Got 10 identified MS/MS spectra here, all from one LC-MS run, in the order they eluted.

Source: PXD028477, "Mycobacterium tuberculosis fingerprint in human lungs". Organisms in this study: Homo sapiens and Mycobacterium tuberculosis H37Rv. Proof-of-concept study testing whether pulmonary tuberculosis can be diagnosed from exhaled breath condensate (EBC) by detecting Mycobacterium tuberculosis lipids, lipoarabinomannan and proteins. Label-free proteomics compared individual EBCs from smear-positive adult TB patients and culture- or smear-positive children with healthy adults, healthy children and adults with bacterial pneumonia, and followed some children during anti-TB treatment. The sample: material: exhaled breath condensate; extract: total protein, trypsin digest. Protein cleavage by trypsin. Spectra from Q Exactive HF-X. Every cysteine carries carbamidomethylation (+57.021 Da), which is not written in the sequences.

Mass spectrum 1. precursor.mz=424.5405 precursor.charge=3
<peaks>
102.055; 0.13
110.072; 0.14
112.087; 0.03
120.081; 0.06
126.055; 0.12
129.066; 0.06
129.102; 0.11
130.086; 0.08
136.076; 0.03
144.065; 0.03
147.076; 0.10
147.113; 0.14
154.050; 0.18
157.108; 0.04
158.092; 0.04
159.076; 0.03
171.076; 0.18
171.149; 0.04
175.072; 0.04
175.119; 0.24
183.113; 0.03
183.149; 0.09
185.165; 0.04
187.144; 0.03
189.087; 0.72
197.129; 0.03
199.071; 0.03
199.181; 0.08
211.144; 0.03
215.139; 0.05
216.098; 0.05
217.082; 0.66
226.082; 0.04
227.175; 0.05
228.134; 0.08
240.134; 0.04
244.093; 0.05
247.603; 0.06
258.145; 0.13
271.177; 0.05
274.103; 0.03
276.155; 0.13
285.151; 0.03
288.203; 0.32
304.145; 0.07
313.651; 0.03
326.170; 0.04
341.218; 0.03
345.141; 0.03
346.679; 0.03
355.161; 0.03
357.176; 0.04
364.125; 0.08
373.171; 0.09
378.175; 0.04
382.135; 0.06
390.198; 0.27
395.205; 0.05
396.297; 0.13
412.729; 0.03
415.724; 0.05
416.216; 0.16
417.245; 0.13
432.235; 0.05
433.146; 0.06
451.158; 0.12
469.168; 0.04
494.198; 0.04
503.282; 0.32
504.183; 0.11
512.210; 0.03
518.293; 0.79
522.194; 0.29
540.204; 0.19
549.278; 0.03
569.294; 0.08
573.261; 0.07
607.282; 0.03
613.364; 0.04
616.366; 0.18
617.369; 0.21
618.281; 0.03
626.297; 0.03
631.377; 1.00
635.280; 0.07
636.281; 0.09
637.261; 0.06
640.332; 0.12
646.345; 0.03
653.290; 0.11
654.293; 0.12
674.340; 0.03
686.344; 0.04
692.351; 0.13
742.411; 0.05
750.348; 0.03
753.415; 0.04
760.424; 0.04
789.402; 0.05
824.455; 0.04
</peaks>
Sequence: SSGSEAIAHAWR
Conf.: 85%
Other possibilities: none of these (15%)
PTMs: none
Calculated mass: 1270.6054 Da
Cleavages seen: 7 of 11
Organism: Mycobacterium tuberculosis
Order not fixed by the main ion series: G3-E5, A10-W11
Matched peaks:
ion	m/z
Imm-E	102.055
Imm-H	110.072
Imm-R-NH3	112.087
a_2	147.076
y_1-H2O	157.108
y_1-NH3	158.092
b_2	175.072
y_1	175.119
y_4^2	285.151
y_7^2	412.729
y_3	432.235
y_10^2	549.278
y_4	569.294
y_5	640.332
y_6	753.415
y_7	824.455

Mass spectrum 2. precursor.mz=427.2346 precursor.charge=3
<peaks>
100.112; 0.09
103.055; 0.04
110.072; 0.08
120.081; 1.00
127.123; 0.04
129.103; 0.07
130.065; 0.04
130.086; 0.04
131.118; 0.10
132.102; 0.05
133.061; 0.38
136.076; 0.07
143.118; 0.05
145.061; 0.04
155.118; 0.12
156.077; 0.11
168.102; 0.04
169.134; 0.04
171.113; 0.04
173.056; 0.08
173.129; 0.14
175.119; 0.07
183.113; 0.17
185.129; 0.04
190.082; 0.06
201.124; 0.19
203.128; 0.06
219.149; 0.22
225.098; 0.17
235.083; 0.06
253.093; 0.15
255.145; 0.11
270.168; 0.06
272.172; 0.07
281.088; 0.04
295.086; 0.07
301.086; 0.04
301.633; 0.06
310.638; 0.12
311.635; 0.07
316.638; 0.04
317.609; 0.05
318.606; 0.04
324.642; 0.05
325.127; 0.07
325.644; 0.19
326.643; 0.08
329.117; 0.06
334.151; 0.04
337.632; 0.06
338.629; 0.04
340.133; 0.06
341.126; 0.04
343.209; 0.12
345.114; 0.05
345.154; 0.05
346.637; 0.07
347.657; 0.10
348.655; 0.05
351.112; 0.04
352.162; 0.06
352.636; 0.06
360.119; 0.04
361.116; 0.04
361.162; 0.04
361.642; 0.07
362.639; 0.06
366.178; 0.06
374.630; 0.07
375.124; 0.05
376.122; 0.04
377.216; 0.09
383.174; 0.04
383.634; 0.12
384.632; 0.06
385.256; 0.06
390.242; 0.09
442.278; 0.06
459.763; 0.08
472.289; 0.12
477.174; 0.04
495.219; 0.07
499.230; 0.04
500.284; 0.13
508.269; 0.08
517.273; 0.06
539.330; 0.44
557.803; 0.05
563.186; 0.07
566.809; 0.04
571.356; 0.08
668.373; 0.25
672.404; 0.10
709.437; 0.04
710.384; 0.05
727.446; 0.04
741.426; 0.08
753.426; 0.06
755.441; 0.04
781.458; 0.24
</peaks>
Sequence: FVN(+0.98)HIEPVAPR
Conf.: 90%
PTMs: deamidation on N3
Calculated mass: 1278.6721 Da
Cleavages seen: 10 of 10
Organism: Mycobacterium tuberculosis
Order not fixed by the main ion series: none
Matched peaks:
ion	m/z
Imm-H	110.072
Imm-F	120.081
y_1	175.119
a_2	219.149
y_2-NH3	255.145
y_5^2	270.168
y_2	272.172
y_3	343.209
int VN(+0.98)H	352.162
int N(+0.98)HI	366.178
y_4	442.278
y_8^2	459.763
int N(+0.98)HIE	495.219
b_4	499.230
y_9-H2O^2	508.269
y_9^2	517.273
y_5	539.330
y_10-H2O^2	557.803
y_10^2	566.809
y_6	668.373
y_7	781.458

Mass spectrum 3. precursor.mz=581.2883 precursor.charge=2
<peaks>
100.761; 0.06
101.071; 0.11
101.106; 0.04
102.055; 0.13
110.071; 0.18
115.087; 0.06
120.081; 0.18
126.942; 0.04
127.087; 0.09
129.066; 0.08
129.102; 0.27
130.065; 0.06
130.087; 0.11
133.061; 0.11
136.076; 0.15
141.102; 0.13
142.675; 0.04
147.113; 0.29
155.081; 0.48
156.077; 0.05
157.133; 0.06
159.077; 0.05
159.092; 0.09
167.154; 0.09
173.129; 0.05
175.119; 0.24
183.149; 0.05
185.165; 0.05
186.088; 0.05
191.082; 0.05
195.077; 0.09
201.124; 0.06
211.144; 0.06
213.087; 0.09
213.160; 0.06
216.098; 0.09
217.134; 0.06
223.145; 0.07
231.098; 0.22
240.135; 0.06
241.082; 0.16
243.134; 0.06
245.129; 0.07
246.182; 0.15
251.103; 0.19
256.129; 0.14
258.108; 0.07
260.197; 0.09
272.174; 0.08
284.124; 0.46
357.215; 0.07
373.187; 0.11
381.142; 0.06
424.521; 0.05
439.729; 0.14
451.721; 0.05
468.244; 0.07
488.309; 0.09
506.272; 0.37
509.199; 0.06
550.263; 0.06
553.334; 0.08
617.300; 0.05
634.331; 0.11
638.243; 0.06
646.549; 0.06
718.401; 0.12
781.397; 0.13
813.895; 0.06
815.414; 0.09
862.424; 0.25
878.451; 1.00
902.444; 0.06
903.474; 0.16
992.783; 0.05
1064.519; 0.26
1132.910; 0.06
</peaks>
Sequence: PGEPFQPYAR
Conf.: 99%
PTMs: none
Calculated mass: 1160.5615 Da
Cleavages seen: 7 of 9
Organism: Mycobacterium tuberculosis
Order not fixed by the main ion series: P7-A9
Matched peaks:
ion	m/z
Imm-Q	101.071
Imm-E	102.055
Imm-F	120.081
a_2	127.087
Imm-Y	136.076
b_2	155.081
y_1	175.119
int PF-CO	217.134
int PF	245.129
a_3	256.129
b_3	284.124
int PFQ	373.187
y_7^2	439.729
y_4	506.272
y_5-NH3	617.300
y_5	634.331
y_6	781.397
y_7	878.451
y_9	1064.519

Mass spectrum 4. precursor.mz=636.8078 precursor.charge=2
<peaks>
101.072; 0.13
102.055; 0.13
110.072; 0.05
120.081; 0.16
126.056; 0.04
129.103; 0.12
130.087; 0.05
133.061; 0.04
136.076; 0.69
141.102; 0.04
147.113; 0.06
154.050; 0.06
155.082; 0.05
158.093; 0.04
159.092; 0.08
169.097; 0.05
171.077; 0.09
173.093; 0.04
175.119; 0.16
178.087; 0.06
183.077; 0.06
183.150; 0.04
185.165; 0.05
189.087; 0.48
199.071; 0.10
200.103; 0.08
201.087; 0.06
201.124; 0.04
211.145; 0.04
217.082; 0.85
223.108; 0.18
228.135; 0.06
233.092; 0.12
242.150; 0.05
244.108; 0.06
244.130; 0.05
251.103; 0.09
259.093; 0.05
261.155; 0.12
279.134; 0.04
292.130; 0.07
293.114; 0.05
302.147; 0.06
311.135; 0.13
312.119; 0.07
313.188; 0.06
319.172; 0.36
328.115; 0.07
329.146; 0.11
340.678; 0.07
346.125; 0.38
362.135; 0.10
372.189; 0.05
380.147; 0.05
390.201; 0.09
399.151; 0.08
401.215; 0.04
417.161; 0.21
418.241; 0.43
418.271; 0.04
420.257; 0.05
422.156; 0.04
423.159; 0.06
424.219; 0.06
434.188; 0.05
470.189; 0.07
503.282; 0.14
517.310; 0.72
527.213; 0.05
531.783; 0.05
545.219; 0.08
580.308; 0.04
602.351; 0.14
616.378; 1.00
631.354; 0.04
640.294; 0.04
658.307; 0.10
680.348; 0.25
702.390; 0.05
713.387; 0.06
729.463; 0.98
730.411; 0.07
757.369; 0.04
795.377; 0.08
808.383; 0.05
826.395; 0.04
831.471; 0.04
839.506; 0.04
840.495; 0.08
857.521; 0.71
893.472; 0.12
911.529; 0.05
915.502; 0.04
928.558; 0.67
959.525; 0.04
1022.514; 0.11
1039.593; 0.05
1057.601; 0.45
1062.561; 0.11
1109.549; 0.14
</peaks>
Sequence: YSEYQVLEGGK
Conf.: 99%
PTMs: none
Calculated mass: 1271.6034 Da
Cleavages seen: 9 of 10
Organism: Mycobacterium tuberculosis
Order not fixed by the main ion series: none
Matched peaks:
ion	m/z
Imm-Q	101.072
Imm-E	102.055
y_1-H2O	129.103
y_1-NH3	130.087
Imm-Y	136.076
y_1	147.113
a_2	223.108
b_2-H2O	233.092
y_3-NH3	244.130
b_2	251.103
y_3	261.155
b_3-H2O	362.135
y_4-H2O	372.189
b_3	380.147
y_4	390.201
y_5	503.282
y_6	602.351
y_7-NH3	713.387
y_7	730.411
y_8	893.472
y_9	1022.514
y_10	1109.549

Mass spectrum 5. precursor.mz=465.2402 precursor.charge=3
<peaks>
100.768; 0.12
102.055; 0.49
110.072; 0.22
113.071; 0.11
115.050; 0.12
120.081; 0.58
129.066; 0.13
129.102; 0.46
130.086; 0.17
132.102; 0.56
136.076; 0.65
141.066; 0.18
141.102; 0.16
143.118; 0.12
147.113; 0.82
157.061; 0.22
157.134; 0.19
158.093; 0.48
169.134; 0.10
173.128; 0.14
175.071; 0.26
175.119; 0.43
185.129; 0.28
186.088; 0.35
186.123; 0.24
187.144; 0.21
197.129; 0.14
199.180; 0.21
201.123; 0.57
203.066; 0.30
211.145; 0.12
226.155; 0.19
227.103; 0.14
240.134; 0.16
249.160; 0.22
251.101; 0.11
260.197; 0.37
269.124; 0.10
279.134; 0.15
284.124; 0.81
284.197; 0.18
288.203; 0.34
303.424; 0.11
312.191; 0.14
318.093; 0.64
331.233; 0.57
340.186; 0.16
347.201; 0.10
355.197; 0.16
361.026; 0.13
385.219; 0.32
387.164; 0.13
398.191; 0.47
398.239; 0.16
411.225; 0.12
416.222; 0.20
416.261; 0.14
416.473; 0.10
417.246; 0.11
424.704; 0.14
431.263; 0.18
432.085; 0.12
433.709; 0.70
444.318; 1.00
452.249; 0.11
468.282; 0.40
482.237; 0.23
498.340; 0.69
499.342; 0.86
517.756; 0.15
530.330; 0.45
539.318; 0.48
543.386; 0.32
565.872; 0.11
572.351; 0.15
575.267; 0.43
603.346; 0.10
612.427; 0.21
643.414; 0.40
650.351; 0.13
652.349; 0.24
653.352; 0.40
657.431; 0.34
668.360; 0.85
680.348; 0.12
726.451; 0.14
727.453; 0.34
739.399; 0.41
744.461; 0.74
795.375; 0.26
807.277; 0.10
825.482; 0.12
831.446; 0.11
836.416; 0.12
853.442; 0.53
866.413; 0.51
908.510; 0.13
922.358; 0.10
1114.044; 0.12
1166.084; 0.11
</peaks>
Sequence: RLDGHTDAPADLL
Conf.: 90%
PTMs: none
Calculated mass: 1392.6997 Da
Cleavages seen: 8 of 12
Organism: Mycobacterium tuberculosis
Order not fixed by the main ion series: R1-D3, G4-T6
Matched peaks:
ion	m/z
Imm-H	110.072
y_1	132.102
b_3	385.219
b_7^2	398.191
b_8-H2O^2	424.704
b_8^2	433.709
b_9^2	482.237
b_10^2	517.756
b_11^2	575.267
a_6	652.349
b_6	680.348
b_7	795.375
b_8	866.413

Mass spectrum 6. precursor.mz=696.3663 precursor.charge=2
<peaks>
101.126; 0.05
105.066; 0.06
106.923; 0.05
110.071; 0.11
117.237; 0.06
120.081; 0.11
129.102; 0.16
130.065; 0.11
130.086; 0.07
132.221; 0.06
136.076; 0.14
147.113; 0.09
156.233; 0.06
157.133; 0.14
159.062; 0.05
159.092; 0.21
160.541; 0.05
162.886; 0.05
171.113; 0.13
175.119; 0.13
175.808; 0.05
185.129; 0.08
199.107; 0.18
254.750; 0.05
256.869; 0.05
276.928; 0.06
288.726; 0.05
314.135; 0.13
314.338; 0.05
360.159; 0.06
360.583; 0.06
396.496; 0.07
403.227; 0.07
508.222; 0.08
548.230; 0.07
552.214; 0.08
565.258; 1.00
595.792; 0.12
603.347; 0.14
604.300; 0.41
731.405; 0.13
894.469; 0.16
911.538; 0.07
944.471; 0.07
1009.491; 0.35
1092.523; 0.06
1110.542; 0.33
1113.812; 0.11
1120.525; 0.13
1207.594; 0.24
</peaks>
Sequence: LAPTDYQTVLDR
Conf.: 90%
PTMs: none
Calculated mass: 1390.7092 Da
Cleavages seen: 8 of 11
Organism: Mycobacterium tuberculosis
Order not fixed by the main ion series: L1-A2, T8-V9, L10-D11
Matched peaks:
ion	m/z
Imm-Y	136.076
a_2	157.133
y_1	175.119
b_2	185.129
int PTD	314.135
y_3	403.227
y_10-NH3^2	595.792
y_5	603.347
y_10^2	604.300
y_6	731.405
y_7	894.469
y_8	1009.491
y_9-H2O	1092.523
y_9	1110.542
y_10	1207.594

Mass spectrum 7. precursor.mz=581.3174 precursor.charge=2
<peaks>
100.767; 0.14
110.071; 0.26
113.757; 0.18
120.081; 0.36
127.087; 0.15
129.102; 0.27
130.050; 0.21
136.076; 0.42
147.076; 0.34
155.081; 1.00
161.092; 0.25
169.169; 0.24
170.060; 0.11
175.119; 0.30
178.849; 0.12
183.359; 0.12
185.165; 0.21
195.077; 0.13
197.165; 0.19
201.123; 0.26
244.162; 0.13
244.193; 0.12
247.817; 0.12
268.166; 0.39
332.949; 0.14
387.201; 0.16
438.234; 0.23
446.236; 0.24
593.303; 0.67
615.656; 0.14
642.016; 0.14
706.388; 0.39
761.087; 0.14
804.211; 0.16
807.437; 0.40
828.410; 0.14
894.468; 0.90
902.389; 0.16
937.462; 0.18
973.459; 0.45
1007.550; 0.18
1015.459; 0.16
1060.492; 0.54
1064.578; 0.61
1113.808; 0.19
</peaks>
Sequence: PGLSTIFSPSR
Conf.: 99%
PTMs: none
Calculated mass: 1160.6190 Da
Cleavages seen: 8 of 10
Organism: Mycobacterium tuberculosis
Order not fixed by the main ion series: S8-S10
Matched peaks:
ion	m/z
Imm-F	120.081
a_2	127.087
b_2	155.081
y_1	175.119
int LS	201.123
b_3	268.166
b_5-H2O	438.234
y_4	446.236
y_5	593.303
y_6	706.388
y_7	807.437
y_8	894.468
y_9	1007.550
y_10	1064.578

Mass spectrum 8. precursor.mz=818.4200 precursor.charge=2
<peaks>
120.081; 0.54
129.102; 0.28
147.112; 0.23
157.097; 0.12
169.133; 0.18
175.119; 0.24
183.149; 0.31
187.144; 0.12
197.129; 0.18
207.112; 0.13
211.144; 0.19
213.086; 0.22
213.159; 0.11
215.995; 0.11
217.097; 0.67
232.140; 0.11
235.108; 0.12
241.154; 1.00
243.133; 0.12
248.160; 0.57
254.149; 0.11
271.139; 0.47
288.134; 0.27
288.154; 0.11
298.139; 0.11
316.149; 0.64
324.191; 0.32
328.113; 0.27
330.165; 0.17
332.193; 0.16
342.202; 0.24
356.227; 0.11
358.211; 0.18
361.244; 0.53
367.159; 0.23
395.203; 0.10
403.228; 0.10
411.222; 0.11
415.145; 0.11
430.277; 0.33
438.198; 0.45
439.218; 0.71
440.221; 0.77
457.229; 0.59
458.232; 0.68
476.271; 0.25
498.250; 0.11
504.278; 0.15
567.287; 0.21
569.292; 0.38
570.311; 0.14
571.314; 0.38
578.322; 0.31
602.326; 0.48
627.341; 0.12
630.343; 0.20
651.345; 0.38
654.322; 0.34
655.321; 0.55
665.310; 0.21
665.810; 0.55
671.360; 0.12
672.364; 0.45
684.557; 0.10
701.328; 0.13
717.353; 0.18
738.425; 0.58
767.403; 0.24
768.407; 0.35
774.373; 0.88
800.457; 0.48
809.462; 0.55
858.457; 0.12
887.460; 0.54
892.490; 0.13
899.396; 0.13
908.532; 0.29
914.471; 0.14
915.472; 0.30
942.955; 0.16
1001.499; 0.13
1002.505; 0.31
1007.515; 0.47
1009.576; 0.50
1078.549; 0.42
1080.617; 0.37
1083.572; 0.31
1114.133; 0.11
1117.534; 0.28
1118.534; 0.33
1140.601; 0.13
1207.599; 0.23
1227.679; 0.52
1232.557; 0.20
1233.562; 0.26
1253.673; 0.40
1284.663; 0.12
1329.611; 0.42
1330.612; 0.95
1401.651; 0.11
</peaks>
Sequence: SDLLEAN(+0.98)GAIFTAQGK
Conf.: 90%
PTMs: deamidation on N7
Calculated mass: 1634.8152 Da
Cleavages seen: 10 of 15
Organism: Mycobacterium tuberculosis
Order not fixed by the main ion series: S1-L3, G8-I10, Q14-G15
Matched peaks:
ion	m/z
Imm-F	120.081
y_1-H2O	129.102
y_1	147.112
a_3	288.154
b_3-H2O	298.139
b_3	316.149
y_3	332.193
y_4	403.228
b_4-H2O	411.222
y_5	504.278
y_6	651.345
y_9	892.490
y_10	1007.515
y_11	1078.549
y_12	1207.599

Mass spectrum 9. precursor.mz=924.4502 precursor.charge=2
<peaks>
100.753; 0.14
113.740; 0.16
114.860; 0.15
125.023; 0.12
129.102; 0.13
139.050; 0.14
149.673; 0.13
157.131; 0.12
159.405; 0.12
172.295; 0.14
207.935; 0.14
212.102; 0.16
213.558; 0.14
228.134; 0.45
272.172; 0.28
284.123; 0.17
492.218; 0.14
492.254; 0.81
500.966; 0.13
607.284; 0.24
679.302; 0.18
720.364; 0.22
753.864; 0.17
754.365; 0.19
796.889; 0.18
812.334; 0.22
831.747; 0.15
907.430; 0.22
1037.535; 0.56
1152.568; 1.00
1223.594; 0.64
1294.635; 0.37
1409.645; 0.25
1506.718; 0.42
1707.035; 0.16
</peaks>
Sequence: LNNPDAAN(+0.98)GFILDGYPR
Conf.: 99%
PTMs: deamidation on N8
Calculated mass: 1846.8850 Da
Cleavages seen: 11 of 16
Organism: Mycobacterium tuberculosis
Order not fixed by the main ion series: L1-N2, G9-I11, G14-Y15, P16-R17
Matched peaks:
ion	m/z
int NP	212.102
b_2	228.134
y_2	272.172
int PDA	284.123
y_4	492.254
y_5	607.284
b_7-NH3	679.302
y_6	720.364
y_14^2	753.864
y_14^2 isotope	754.365
y_9	1037.535
y_10	1152.568
y_11	1223.594
y_12	1294.635
y_13	1409.645
y_14	1506.718

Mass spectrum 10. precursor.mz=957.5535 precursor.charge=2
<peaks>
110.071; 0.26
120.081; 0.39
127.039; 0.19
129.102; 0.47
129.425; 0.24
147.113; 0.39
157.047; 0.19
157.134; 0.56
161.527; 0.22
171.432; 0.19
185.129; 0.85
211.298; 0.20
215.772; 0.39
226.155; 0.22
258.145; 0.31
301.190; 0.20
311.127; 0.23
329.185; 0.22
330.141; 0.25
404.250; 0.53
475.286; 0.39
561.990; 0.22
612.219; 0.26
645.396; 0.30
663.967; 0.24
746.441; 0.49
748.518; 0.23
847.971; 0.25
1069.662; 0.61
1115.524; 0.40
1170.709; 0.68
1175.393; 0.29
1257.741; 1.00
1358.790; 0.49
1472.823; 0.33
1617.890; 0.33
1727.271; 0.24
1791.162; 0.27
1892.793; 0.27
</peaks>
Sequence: AILGSNTSTLPITGLATGVK
Conf.: 98%
PTMs: none
Calculated mass: 1913.0833 Da
Cleavages seen: 11 of 19
Organism: Mycobacterium tuberculosis
Order not fixed by the main ion series: A1-I2, L3-S5, L10-I12, G14-L15, T17-V19
Matched peaks:
ion	m/z
y_1-H2O	129.102
y_1	147.113
a_2	157.134
b_2	185.129
int LGS	258.145
int ATGV	329.185
y_4	404.250
y_5	475.286
y_7	645.396
y_8	746.441
y_11	1069.662
y_12	1170.709
y_13	1257.741
y_14	1358.790
y_15	1472.823